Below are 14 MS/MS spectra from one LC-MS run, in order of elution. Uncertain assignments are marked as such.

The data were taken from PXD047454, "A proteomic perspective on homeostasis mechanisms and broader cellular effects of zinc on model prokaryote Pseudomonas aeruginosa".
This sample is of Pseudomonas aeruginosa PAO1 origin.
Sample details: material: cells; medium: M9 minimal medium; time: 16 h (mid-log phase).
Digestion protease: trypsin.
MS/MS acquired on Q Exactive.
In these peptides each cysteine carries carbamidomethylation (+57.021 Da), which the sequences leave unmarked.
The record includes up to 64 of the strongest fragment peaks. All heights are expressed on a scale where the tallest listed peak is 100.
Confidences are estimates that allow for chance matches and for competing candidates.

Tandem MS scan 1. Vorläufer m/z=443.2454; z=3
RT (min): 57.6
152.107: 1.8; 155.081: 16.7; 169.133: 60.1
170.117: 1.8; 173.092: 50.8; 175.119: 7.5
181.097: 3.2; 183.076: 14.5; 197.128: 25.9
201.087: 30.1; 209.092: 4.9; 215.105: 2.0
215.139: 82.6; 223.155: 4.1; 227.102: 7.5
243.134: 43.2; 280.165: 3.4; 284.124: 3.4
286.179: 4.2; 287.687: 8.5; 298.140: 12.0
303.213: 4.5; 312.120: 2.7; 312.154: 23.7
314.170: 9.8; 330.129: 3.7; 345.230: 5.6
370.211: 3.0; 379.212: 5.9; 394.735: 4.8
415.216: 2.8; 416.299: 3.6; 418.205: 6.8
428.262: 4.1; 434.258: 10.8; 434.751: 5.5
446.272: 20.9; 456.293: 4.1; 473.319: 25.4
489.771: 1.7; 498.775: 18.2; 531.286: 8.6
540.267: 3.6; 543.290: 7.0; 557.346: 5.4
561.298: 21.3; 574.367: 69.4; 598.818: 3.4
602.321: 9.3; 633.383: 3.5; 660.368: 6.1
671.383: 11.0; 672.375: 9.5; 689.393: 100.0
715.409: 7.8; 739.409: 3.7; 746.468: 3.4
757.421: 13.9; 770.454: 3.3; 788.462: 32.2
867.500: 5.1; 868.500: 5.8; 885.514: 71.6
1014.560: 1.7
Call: LEAEPVDTGLRK 99%
Ions assigned:
y2: 303.213
y3: 416.299
y4: 473.319
y5: 574.367
y5 2+: 287.687
y6: 689.393
y7: 788.462
y7 2+: 394.735
y8: 885.514
y9: 1014.560
b2: 243.134
b3: 314.170
b5: 540.267
y4-NH3: 456.293
y5-NH3: 557.346
y6-H2O: 671.383
y7-H2O: 770.454
y8-H2O: 867.500
y8-H2O 2+: 434.258
y8-NH3 2+: 434.751
y9-H2O 2+: 498.775
y11-H2O 2+: 598.818
a2: 215.139
a3: 286.179
internal PV-CO: 169.133
internal EA-CO: 173.092
internal EA-H2O: 183.076
internal PV: 197.128
internal EA: 201.087
internal EP-H2O: 209.092
internal EP: 227.102
internal AEP: 298.140
internal EAE-H2O: 312.120
internal PVD: 312.154
internal EAE: 330.129
internal TGLR: 428.262

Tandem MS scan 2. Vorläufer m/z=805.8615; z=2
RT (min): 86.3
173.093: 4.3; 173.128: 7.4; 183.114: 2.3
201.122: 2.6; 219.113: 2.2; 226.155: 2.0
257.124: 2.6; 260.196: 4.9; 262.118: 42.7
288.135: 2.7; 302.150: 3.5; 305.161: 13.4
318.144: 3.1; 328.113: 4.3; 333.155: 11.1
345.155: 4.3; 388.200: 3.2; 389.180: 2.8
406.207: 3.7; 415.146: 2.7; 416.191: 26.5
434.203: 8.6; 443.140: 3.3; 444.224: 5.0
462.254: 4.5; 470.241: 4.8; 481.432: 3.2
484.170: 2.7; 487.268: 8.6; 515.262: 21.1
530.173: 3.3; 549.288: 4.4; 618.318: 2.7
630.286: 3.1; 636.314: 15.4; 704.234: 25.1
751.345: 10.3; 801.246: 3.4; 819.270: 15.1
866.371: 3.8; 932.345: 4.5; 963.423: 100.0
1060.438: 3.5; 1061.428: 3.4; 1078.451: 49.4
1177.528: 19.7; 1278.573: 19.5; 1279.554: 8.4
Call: GGFATVDPDDSSSDIK 99%
Ions assigned:
y2: 260.196
y4: 462.254
y5: 549.288
y6: 636.314
y7: 751.345
y8: 866.371
y9: 963.423
y10: 1078.451
y11: 1177.528
y12: 1278.573
b3: 262.118
b4: 333.155
b5: 434.203
y10-H2O: 1060.438
y10-NH3: 1061.428
b5-H2O: 416.191
b6-H2O: 515.262
b7-H2O: 630.286
a4: 305.161
a5: 406.207
internal AT: 173.093
internal TV-CO: 173.128
internal TV-H2O: 183.114
internal TV: 201.122
internal FA: 219.113
internal DPD: 328.113
internal PDDS: 415.146
internal DPDD: 443.140

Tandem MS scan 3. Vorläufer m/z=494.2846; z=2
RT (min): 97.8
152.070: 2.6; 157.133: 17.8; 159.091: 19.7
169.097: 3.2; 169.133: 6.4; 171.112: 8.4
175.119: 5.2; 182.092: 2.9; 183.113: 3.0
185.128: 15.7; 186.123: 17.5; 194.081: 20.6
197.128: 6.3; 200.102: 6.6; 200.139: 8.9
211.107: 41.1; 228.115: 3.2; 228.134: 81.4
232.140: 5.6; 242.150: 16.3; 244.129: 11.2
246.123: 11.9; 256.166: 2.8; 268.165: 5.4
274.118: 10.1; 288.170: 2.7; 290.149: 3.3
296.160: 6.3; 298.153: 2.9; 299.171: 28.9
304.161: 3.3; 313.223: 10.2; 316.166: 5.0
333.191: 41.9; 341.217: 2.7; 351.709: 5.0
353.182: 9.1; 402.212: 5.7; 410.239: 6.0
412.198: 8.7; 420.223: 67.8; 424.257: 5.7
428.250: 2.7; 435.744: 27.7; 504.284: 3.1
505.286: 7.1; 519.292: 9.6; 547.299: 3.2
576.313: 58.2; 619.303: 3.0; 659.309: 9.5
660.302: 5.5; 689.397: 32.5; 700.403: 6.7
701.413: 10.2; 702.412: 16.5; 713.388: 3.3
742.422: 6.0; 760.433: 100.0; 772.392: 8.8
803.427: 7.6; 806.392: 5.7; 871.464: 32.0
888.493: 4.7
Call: VQAIGVSWK 99%
Ions assigned:
y2: 333.191
y3: 420.223
y4: 519.292
y5: 576.313
y6: 689.397
y7: 760.433
y8: 888.493
b2: 228.134
b3: 299.171
y2-NH3: 316.166
y3-H2O: 402.212
y7-H2O: 742.422
y8-NH3: 871.464
y8-H2O 2+: 435.744
b2-NH3: 211.107
a2: 200.139
internal AI-CO: 157.133
internal IG: 171.112
internal AI: 185.128
internal QA: 200.102
internal AIG: 242.150
internal GVS: 244.129
internal SW-CO: 246.123
internal SW: 274.118
internal AIGV: 341.217
imm(W): 159.091

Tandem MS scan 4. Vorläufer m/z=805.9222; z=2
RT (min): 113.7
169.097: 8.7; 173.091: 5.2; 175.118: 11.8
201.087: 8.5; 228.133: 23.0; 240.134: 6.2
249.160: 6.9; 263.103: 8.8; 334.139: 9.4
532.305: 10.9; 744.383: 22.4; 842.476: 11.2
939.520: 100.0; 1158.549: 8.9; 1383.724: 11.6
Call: VQEDSLPPGVVSLDR 90%
Ions assigned:
y1: 175.118
y8: 842.476
y9: 939.520
y13: 1383.724
b2: 228.133

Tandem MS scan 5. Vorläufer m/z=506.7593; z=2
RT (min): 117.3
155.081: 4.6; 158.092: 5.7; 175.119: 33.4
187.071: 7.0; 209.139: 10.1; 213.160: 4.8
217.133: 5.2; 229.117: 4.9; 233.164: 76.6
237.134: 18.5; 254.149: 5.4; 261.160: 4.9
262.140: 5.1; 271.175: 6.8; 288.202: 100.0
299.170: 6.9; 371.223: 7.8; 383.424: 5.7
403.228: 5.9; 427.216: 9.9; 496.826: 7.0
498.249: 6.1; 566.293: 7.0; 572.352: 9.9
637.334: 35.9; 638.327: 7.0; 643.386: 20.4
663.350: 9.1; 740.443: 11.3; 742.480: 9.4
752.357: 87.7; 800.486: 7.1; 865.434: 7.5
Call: FLDAYDLR 99%
Ions assigned:
y1: 175.119
y2: 288.202
y3: 403.228
y4: 566.293
y5: 637.334
y6: 752.357
y7: 865.434
b2: 261.160
y1-NH3: 158.092
y2-NH3: 271.175
a2: 233.164
prec-NH3 2+: 498.249
internal DA: 187.071
internal LD: 229.117
Another precursor seems to contribute: HVPTIDLPAGQIVR (3+, m/z 505.96): b2 237.134, y5 572.352, y6 643.386, b6 663.350, y7 740.443

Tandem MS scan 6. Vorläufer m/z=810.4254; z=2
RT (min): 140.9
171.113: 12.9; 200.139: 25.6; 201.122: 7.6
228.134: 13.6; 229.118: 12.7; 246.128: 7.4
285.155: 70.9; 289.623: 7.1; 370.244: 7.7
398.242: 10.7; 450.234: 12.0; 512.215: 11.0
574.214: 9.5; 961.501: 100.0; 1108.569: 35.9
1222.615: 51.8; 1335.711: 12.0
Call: GLNLNFPMSEELKK 90%
Ions assigned:
y8: 961.501
y9: 1108.569
y10: 1222.615
y11: 1335.711
b2: 171.113
b3: 285.155
b4: 398.242
a4: 370.244
internal LN-CO: 200.139
internal LN: 228.134
internal PMSEE: 574.214

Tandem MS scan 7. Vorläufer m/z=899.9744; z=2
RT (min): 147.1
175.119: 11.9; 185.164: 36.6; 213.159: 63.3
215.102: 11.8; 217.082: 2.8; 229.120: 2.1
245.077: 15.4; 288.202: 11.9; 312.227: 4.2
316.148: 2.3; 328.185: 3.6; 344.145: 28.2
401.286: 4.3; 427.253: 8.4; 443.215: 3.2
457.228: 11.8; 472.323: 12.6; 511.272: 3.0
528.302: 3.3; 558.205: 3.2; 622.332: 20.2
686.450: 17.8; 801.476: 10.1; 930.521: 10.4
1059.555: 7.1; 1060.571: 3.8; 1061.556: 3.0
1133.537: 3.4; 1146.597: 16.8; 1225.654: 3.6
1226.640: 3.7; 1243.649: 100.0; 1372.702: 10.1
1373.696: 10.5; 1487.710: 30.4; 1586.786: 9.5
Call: VLVDEPSEEDTIAILR 99%
Ions assigned:
y1: 175.119
y2: 288.202
y3: 401.286
y4: 472.323
y6: 686.450
y7: 801.476
y8: 930.521
y9: 1059.555
y10: 1146.597
y11: 1243.649
y11 2+: 622.332
y12: 1372.702
y13: 1487.710
y14: 1586.786
b2: 213.159
b3: 312.227
b4: 427.253
a2: 185.164
internal VD: 215.102
internal SE: 217.082
internal DE: 245.077
internal LVD: 328.185
internal VDE: 344.145
internal LVDE: 457.228
internal PSEED: 558.205
y12 isotope: 1373.696

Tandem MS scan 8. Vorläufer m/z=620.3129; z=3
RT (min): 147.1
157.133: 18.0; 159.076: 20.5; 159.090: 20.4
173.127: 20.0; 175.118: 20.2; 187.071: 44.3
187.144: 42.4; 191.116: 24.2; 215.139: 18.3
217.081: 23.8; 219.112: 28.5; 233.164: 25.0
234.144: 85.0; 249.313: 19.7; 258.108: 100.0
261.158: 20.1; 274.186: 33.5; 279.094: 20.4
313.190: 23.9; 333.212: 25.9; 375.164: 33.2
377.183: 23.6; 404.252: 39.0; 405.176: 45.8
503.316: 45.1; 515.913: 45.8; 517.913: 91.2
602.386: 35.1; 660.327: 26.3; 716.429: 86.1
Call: ADAFIYDSPYNVVAVSK 99%
Ions assigned:
y2: 234.144
y3: 333.212
y4: 404.252
y5: 503.316
y6: 602.386
y7: 716.429
b2: 187.071
b3: 258.108
b4: 405.176
a2: 159.076
a4: 377.183
internal AF-CO: 191.116
internal AF: 219.112
internal FI-CO: 233.164
internal FI: 261.158
internal YD: 279.094
internal PYN: 375.164

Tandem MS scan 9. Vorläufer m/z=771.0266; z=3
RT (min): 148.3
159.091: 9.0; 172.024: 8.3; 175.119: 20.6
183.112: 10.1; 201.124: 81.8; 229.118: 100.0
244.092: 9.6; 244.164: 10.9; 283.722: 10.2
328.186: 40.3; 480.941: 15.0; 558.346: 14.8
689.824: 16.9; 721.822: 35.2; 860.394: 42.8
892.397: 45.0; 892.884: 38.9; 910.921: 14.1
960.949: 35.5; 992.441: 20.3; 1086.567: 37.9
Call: VEVVTPEDYM[Oxidation]GDVMGDLNRR 45% / VEVVTPEDYMGDVM[Oxidation]GDLNRR 45%
Too few site-determining ions to place the modification firmly.
Ions assigned (best match):
y1: 175.119
y4: 558.346
y12 2+: 721.822
y15 2+: 892.397
y17 2+: 992.441
b2: 229.118
b3: 328.186
y15-CH4SO 2+: 860.394
a2: 201.124

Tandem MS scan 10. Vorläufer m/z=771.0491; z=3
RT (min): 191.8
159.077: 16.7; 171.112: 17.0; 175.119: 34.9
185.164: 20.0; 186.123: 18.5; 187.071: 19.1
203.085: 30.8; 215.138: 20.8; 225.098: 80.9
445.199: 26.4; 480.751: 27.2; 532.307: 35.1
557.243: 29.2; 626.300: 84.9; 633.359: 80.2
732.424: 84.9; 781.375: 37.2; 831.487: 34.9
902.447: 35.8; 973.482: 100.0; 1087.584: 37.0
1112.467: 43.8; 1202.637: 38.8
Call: SHQSDLISEDILAYLGQHER 90%
Ions assigned:
y1: 175.119
y5: 626.300
y7: 902.447
y8: 973.482
b2: 225.098
b7: 781.375
internal LG: 171.112

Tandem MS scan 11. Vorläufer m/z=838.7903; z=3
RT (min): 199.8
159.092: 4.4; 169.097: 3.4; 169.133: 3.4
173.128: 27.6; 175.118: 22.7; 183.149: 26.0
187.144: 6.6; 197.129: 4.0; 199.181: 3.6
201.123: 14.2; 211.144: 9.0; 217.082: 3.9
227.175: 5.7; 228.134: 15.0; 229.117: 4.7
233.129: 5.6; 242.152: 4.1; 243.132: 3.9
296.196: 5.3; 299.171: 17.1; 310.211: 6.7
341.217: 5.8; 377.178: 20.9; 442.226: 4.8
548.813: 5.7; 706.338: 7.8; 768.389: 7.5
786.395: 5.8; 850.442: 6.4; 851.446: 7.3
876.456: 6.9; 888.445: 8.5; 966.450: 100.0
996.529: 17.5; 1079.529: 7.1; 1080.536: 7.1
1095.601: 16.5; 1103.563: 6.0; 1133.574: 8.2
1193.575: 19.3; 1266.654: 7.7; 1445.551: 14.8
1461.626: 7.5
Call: ISLGSAEGAPLVLLNLPYTLDSDR 90%
Ions assigned:
y1: 175.118
y3: 377.178
y6: 706.338
y8: 966.450
y9: 1079.529
y10: 1193.575
b2: 201.123
b9: 786.395
b11: 996.529
b12: 1095.601
b3-H2O: 296.196
b9-H2O: 768.389
a2: 173.128
internal AP: 169.097
internal PL-CO: 183.149
internal LL-CO: 199.181
internal PL: 211.144
internal LL: 227.175
internal LN: 228.134
internal LD: 229.117
internal PLV: 310.211
internal LLN: 341.217
y9 isotope: 1080.536

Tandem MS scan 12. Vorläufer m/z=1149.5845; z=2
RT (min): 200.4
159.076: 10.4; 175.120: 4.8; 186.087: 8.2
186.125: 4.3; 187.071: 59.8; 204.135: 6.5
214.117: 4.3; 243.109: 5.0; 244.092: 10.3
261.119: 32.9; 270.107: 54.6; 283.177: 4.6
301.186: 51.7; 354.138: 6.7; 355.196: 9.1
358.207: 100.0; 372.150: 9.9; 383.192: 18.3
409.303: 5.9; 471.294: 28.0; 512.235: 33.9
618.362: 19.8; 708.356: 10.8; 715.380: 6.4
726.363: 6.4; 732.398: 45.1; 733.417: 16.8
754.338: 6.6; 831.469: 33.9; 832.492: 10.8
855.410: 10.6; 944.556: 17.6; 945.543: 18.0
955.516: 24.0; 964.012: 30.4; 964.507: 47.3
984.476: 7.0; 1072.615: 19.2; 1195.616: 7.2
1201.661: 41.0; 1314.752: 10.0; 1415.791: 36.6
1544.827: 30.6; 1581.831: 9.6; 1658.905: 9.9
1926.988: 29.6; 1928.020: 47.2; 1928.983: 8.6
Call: GEGQPGDLETLEQLVNFLGPGK 99%
Ions assigned:
y2: 204.135
y3: 301.186
y4: 358.207
y5: 471.294
y6: 618.362
y7: 732.398
y8: 831.469
y9: 944.556
y10: 1072.615
y11: 1201.661
y12: 1314.752
y13: 1415.791
y14: 1544.827
y18: 1926.988
y18 2+: 964.012
b2: 187.071
b3: 244.092
b4: 372.150
b8: 754.338
y2-H2O: 186.125
y3-H2O: 283.177
y7-NH3: 715.380
b4-H2O: 354.138
a2: 159.076
internal GQ: 186.087
internal VN: 214.117
internal PGD: 270.107
internal PGDL: 383.192
internal PGDLE: 512.235
y18 2+ isotope: 964.507

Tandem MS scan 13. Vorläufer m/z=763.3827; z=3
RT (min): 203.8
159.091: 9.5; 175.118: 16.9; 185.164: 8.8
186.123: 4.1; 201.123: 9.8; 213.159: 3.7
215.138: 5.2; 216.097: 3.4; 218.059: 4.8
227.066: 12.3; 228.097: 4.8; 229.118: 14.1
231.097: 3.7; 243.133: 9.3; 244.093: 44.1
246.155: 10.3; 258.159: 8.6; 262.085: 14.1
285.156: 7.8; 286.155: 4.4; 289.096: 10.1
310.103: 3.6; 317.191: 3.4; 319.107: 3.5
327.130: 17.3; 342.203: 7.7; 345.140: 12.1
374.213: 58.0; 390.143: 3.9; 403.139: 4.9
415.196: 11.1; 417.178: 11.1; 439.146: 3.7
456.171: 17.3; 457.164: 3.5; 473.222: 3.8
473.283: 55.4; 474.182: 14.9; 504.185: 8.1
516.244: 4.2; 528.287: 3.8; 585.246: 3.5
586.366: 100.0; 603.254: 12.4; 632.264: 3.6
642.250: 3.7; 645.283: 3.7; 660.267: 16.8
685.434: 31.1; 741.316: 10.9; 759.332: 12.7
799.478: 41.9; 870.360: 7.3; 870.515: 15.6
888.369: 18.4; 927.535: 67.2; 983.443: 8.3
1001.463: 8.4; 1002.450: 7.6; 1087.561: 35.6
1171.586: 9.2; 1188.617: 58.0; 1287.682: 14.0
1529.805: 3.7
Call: DQTEWVELVTCGANVLVGAAR 99%
Ions assigned:
y1: 175.118
y2: 246.155
y3: 317.191
y4: 374.213
y5: 473.283
y6: 586.366
y7: 685.434
y8: 799.478
y9: 870.515
y10: 927.535
y11: 1087.561
y12: 1188.617
y13: 1287.682
y15: 1529.805
b2: 244.093
b3: 345.140
b4: 474.182
b5: 660.267
b6: 759.332
b7: 888.369
b8: 1001.463
y12-NH3: 1171.586
b2-NH3: 227.066
b3-H2O: 327.130
b4-H2O: 456.171
b5-H2O: 642.250
b6-H2O: 741.316
b7-H2O: 870.360
b8-H2O: 983.443
a2: 216.097
a5: 632.264
internal LV-CO: 185.164
internal VT: 201.123
internal LV: 213.159
internal EL-CO: 215.138
internal CG: 218.059
internal VE: 229.118
internal TE: 231.097
internal EL: 243.133
internal WV-CO: 258.159
internal TC: 262.085
internal ANV: 285.156
internal WV: 286.155
internal CGA: 289.096
internal TCG: 319.107
internal VEL: 342.203
internal TCGA: 390.143
internal CGAN: 403.139
internal EWV: 415.196
internal TEW: 417.178
internal TEWV: 516.244
imm(W): 159.091

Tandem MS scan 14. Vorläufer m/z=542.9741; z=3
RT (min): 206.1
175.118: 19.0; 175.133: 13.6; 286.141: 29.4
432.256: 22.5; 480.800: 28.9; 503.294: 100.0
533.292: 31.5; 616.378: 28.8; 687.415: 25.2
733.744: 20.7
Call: ADVLIADIEAIAASVR 90%
Ions assigned:
y1: 175.118
y4: 432.256
y5: 503.294
y6: 616.378
y7: 687.415
b3: 286.141